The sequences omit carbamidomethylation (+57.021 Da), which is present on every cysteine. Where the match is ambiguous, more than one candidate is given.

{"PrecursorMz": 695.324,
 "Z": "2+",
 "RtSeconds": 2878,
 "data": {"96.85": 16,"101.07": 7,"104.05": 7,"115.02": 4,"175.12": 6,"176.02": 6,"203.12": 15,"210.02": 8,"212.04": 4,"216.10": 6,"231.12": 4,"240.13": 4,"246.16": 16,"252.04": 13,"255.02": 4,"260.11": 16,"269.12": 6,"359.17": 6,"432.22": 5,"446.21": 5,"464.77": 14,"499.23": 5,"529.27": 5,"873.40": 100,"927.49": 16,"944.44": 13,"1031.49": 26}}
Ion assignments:
175.12  y1 +R
246.16  y2 +A
432.22  y4 +AD
873.40  y9
944.44  y10 +A
231.12  b2 +VM
359.17  b3 +Q
446.21  b4 +S
499.23  b5-18
203.12  a2
216.10  internal QS
260.11  internal MQ
101.07  Q immonium
104.05  M immonium
Best candidate: VMQSAPSAADADAR
Match probability: 99%
Modifications: none | Calculated mass: 1388.6354 Da | Bonds covered: 7 of 13 | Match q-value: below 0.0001 | Protein's organism: Pseudomonas aeruginosa | Measured neutral mass: 1388.633 Da

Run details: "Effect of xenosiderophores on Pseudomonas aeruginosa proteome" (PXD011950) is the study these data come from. The sample analysed here came from Pseudomonas aeruginosa PAO1. Conditions of this sample: strain: PAO1; material: cell lysate; medium: iron-starvation medium. Peptides were generated by digestion with trypsin. Acquisition instrument: Q Exactive.